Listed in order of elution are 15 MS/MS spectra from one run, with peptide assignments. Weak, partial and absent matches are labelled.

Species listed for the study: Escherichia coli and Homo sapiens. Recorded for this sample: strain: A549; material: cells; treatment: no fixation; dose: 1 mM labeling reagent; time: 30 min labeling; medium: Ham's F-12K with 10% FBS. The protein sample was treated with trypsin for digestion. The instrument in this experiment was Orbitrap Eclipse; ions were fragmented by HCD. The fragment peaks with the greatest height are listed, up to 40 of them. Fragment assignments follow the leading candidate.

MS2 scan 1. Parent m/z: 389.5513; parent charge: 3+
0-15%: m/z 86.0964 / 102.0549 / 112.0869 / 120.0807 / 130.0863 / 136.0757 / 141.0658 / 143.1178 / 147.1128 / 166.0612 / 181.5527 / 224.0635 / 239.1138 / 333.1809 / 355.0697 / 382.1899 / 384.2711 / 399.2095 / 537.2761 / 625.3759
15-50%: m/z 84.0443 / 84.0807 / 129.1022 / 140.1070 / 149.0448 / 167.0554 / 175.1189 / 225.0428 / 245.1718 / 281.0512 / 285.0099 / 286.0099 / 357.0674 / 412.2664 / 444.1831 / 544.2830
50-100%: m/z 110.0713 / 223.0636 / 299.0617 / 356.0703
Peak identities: no assignments
Best match: unassigned

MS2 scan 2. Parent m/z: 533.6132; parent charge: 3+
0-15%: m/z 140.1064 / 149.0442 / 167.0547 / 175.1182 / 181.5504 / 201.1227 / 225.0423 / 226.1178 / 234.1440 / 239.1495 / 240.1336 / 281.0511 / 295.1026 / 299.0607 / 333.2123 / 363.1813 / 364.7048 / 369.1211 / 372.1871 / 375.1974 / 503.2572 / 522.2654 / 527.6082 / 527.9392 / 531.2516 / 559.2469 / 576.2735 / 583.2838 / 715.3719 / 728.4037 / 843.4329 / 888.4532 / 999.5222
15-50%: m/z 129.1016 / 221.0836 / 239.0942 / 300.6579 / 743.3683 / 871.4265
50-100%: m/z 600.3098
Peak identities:
175.1182  y1
375.1974  y3
503.2572  y4
600.3098  y5
300.6579  y5++
728.4037  y6
364.7048  y6++
559.2469  b5
743.3683  b6
372.1871  b6++
871.4265  b7
999.5222  b8
583.2838  y5-NH3
363.1813  b6-H2O++
531.2516  a5
715.3719  a6
843.4329  a7
527.6082  precursor-H2O+++
527.9392  precursor-NH3+++
226.1178  int PQ
Best match: GSREEK[+56.0262]QKPQAER - 90%
Error: +0.3 ppm | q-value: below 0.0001 | Protein match: Elongation factor 1-gamma (EEF1G, P26641) | Order not fixed by the main ion series: G1-E5, A11-E12

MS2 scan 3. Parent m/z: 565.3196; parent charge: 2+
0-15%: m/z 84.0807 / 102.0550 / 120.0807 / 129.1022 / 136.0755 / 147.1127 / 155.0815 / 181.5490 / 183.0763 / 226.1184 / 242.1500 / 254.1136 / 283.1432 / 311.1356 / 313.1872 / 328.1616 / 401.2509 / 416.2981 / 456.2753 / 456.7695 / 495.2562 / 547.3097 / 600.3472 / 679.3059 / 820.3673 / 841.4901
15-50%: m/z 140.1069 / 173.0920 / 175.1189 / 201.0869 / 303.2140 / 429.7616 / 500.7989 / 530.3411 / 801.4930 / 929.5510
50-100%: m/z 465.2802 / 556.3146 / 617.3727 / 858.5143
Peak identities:
175.1189  y1
303.2140  y2
416.2981  y3
530.3411  y4
617.3727  y5
801.4930  y6
401.2509  y6++
858.5143  y7
429.7616  y7++
929.5510  y8
465.2802  y8++
500.7989  y9++
201.0869  b2
600.3472  y5-NH3
841.4901  y7-NH3
456.2753  y8-H2O++
456.7695  y8-NH3++
183.0763  b2-H2O
254.1136  b3-H2O
311.1356  b4-H2O
495.2562  b5-H2O
102.0550  a1
173.0920  a2
556.3146  precursor-H2O++
242.1500  int GK[+56.0262]
313.1872  int AGK[+56.0262]
84.0807  imm. K-NH3
Best match: EAAGK[+56.0262]SNLKR - 90%
Error: -0.4 ppm | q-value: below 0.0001 | Protein match: Aldehyde dehydrogenase 1A1 (ALDH1A1, P00352) | Order not fixed by the main ion series: none

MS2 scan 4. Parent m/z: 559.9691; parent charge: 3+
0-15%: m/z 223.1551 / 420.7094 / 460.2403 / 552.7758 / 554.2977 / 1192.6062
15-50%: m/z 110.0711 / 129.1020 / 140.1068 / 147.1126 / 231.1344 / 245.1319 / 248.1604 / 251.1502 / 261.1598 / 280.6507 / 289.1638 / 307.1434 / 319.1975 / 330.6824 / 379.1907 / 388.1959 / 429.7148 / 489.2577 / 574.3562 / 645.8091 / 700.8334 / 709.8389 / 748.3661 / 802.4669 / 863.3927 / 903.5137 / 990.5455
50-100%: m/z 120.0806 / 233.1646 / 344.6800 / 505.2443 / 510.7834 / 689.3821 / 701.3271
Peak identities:
147.1126  y1
248.1604  y2
319.1975  y3
574.3562  y5
689.3821  y6
802.4669  y7
903.5137  y8
990.5455  y9
251.1502  b2
489.2577  b4
245.1319  b4++
280.6507  b5++
344.6800  b6++
388.1959  b7++
552.7758  b10++
129.1020  y1-H2O
231.1344  y2-NH3
379.1907  b7-H2O++
429.7148  b8-H2O++
223.1551  a2
554.2977  precursor-NH3+++
110.0711  imm. H
Best match: HLTHAQSTLDAK[+56.0262]ATK - 85% / none of these - 15%
Error: +0.5 ppm | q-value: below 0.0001 | Protein match: 3-beta-hydroxysteroid-Delta(8),Delta(7)-isomerase (EBP, Q15125) | Order not fixed by the main ion series: H1-L2, T3-H4, A11-K12

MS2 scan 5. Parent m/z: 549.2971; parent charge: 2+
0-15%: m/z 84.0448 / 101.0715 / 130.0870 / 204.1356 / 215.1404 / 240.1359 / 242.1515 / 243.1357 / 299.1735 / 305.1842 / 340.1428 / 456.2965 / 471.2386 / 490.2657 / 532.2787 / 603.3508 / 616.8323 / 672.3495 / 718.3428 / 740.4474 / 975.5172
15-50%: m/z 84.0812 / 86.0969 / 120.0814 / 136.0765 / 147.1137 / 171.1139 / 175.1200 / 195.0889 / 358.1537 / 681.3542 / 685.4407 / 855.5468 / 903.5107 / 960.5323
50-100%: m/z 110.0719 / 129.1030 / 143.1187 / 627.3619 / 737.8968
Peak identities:
175.1200  y1
627.3619  y5
740.4474  y6
903.5107  y7
960.5323  y8
195.0889  b2
358.1537  b3
471.2386  b4
340.1428  b3-H2O
86.0969  imm. L/I
110.0719  imm. H
136.0765  imm. Y
Best match: HGYIPGK[+56.0262]NR - 85% / none of these - 15%
Error: +1.7 ppm | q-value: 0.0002 | Protein match: Coronin-1C (CORO1C, Q9ULV4) | Order not fixed by the main ion series: P5-N8

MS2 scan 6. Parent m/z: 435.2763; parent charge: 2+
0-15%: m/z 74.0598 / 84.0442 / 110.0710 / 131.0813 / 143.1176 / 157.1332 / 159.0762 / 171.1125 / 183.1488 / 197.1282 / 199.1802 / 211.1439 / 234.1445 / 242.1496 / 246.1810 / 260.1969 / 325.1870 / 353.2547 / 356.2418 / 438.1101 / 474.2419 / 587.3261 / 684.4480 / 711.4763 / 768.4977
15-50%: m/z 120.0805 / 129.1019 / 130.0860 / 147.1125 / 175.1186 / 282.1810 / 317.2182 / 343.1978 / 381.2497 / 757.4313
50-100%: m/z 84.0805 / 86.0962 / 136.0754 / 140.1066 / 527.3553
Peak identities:
147.1125  y1
246.1810  y2
317.2182  y3
527.3553  y5
711.4763  y6
356.2418  y6++
768.4977  y7
159.0762  b2
343.1978  b3
129.1019  y1-H2O
130.0860  y1-NH3
325.1870  b3-H2O
74.0598  a1
131.0813  a2
282.1810  int PIA
381.2497  int PIAV
84.0805  imm. K-NH3
86.0962  imm. L/I
Best match: TGK[+56.0262]PIAVK - 90%
Error: -0.2 ppm | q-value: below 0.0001 | Protein match: Cold shock domain-containing protein E1 (CSDE1, O75534) | Order not fixed by the main ion series: P4-I5

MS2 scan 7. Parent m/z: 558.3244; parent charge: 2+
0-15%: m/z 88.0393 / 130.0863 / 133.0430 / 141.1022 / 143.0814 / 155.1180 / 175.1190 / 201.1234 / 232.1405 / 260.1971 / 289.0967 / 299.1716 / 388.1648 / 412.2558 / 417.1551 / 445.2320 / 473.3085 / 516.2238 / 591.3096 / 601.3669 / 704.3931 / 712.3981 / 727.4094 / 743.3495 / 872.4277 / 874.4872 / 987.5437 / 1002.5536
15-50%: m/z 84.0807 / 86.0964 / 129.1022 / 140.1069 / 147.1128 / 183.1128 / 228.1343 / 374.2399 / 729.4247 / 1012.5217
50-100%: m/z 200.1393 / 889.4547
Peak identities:
147.1128  y1
591.3096  y6
704.3931  y7
1002.5536  y10
228.1343  b3
412.2558  b4
129.1022  y1-H2O
130.0863  y1-NH3
200.1393  a3
299.1716  int GGK[+56.0262]
84.0807  imm. K-NH3
86.0964  imm. L/I
Best match: LGGK[+56.0262]LTGTANK - 90%
Error: -0.3 ppm | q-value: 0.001 | Protein match: Poly [ADP-ribose] polymerase 1 (PARP1, P09874) | Order not fixed by the main ion series: T6-N10

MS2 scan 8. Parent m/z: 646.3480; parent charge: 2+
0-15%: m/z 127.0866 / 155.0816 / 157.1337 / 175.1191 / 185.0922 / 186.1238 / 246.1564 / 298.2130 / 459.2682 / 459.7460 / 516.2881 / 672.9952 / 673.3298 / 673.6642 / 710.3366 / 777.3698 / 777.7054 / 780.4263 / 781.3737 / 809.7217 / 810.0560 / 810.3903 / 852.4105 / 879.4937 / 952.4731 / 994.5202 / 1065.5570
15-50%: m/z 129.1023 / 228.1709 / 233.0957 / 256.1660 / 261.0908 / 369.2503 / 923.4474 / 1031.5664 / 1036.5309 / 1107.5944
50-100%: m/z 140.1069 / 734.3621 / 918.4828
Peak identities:
710.3366  y6
781.3737  y7
852.4105  y8
923.4474  y9
1036.5309  y10
256.1660  b2
369.2503  b3
129.1023  y1-H2O
157.1337  a1
228.1709  a2
Best match: K[+56.0262]ALAAAGYDVEK - 40% / none of these - 60%

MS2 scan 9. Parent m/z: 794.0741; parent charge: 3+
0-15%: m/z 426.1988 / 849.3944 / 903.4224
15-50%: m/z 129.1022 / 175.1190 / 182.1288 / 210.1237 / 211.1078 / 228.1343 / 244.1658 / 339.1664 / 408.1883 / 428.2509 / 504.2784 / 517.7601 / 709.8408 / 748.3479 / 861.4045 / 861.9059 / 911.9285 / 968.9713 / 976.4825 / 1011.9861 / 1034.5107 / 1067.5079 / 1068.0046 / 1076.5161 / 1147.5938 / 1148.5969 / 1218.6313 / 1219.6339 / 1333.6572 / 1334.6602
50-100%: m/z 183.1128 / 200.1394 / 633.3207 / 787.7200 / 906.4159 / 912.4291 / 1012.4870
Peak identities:
1333.6572  y11
1148.5969  b10
1219.6339  b11
129.1022  y1-H2O
200.1394  y2-H2O
1334.6602  y11 isotope
Best match: TLSAYQQRVTALQEE[+57.0215]C[+57.0215]RAAK - 20% / TLSAYQQRVTALQE[+57.0215]EC[+57.0215]RAAK - 15% / none of these - 65%
These differ only in where the modification sits.

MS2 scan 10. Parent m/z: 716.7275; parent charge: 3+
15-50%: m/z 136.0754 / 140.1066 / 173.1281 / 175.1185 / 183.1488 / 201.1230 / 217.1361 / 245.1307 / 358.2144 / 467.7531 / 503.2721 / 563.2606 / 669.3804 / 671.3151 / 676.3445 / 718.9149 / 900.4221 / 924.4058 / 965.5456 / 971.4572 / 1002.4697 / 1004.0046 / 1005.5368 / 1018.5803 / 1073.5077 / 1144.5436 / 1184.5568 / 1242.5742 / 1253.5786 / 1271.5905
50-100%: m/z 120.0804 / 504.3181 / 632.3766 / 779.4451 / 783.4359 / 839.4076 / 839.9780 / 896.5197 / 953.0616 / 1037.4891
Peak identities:
175.1185  y1
671.3151  y5
900.4221  y7
971.4572  y8
1242.5742  y11
120.0804  imm. F
136.0754  imm. Y
Best match: VVLSK[+56.0262]LPIGDVATQYFADR - 35% / none of these - 65%

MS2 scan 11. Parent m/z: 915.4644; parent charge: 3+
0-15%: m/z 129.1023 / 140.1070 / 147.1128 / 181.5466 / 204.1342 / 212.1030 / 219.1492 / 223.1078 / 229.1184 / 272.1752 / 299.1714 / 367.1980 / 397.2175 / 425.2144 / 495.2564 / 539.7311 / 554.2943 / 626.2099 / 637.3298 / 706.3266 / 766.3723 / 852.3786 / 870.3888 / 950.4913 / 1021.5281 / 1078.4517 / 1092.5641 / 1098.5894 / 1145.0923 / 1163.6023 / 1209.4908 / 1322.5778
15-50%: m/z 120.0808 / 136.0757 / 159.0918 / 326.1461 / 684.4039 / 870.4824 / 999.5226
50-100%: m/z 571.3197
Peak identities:
147.1128  y1
204.1342  y2
367.1980  y3
495.2564  y4
637.3298  y6
766.3723  y7
950.4913  y8
1021.5281  y9
1092.5641  y10
1163.6023  y11
870.3888  b7
129.1023  y1-H2O
626.2099  b5-H2O
852.3786  b7-H2O
223.1078  a2
299.1714  int GGLA
136.0757  imm. Y
Best match: SYDYDLIIIGGGSGGLAAAK[+56.0262]EAAQYGK - 40% / none of these - 60%

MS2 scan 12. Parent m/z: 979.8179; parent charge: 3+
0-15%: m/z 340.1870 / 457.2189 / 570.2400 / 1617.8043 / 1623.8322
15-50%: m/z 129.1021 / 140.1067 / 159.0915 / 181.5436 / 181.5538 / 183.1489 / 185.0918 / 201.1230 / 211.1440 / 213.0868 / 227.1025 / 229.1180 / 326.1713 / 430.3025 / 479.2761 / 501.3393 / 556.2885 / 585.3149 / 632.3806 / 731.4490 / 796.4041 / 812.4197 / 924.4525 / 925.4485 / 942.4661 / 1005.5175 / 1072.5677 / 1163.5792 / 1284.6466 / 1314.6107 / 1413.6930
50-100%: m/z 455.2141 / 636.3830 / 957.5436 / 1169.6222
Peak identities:
430.3025  y3
501.3393  y4
632.3806  y5
731.4490  y6
957.5436  y8
479.2761  y8++
1072.5677  y9
1169.6222  y10
585.3149  y10++
1284.6466  y11
1413.6930  y12
1623.8322  y14
812.4197  y14++
457.2189  b4
556.2885  b5
942.4661  b9
1314.6107  b12
129.1021  y1-H2O
796.4041  b8-NH3
924.4525  b9-H2O
925.4485  b9-NH3
183.1489  int PI-CO
185.0918  int DP-CO
201.1230  int TV
211.1440  int PI
213.0868  int DP
227.1025  int PE
229.1180  int VE
326.1713  int DPI
340.1870  int PIE
455.2141  int DPIE
159.0915  imm. W
Best match: VWGNVGTVEWADPIEDPDPEVMAK[+56.0262]VK - 90%
Error: +1.8 ppm | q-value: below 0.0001 | Protein match: Heterogeneous nuclear ribonucleoprotein Q (SYNCRIP, O60506) | Order not fixed by the main ion series: V1-N4, G6-E9, W10-D12, P13-I14, P19-E20, K24-K26

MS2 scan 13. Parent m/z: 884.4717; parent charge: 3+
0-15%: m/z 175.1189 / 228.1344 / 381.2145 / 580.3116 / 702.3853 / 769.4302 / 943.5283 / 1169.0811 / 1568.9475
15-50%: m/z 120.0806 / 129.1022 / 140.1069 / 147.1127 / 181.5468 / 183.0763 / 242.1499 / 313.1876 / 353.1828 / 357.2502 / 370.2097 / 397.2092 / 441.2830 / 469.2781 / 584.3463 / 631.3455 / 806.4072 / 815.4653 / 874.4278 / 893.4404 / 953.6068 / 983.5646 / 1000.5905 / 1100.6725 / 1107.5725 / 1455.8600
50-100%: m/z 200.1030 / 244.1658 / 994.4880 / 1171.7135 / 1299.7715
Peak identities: no assignments
Best match: none found

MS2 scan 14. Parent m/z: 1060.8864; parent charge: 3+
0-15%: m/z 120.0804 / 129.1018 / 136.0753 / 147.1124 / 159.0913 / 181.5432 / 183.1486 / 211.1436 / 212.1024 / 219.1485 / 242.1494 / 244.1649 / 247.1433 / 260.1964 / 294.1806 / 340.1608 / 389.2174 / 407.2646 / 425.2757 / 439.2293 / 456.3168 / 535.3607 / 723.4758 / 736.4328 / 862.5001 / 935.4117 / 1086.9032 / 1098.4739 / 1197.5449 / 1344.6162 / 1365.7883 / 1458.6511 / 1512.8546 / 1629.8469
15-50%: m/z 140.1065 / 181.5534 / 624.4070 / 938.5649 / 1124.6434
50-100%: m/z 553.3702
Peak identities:
147.1124  y1
260.1964  y2
456.3168  y4
553.3702  y5
624.4070  y6
723.4758  y7
938.5649  y9
1124.6434  y10
1365.7883  y12
1512.8546  y13
935.4117  b9
1098.4739  b10
1197.5449  b11
1344.6162  b12
1458.6511  b13
129.1018  y1-H2O
183.1486  int PI-CO
211.1436  int PI
212.1024  int NP
219.1485  int VF-CO
242.1494  int GK[+56.0262]
247.1433  int VF
294.1806  int PPV
389.2174  int FGK[+56.0262]
407.2646  int PPVL
120.0804  imm. F
136.0753  imm. Y
159.0913  imm. W
Best match: DKESGMSSLYVFNPIFGK[+56.0262]WSQVAPPVLK - 90%
Error: +0.3 ppm | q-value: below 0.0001 | Protein match: ER membrane protein complex subunit 1 (EMC1, Q8N766) | Order not fixed by the main ion series: D1-L9, P14-I15, G17-K18, S20-Q21, P25-V26

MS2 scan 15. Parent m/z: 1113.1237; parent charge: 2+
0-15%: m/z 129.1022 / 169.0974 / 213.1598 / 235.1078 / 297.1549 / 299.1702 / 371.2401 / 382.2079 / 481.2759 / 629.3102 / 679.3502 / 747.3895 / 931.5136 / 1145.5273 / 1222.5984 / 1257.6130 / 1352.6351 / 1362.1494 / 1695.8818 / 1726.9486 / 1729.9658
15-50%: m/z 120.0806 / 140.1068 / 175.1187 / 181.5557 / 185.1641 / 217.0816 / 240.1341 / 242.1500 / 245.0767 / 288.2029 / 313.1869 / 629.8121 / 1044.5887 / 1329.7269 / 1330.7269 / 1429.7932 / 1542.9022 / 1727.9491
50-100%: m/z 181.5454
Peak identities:
747.3895  y6
931.5136  y7
1044.5887  y8
1329.7269  y11
1726.9486  y15
313.1869  b3
129.1022  y1-H2O
382.2079  b4-H2O
481.2759  b5-H2O
1727.9491  y15 isotope
Best match: ALQSVGQIVGEVLK[+56.0262]QLTEEK - 35% / none of these - 65%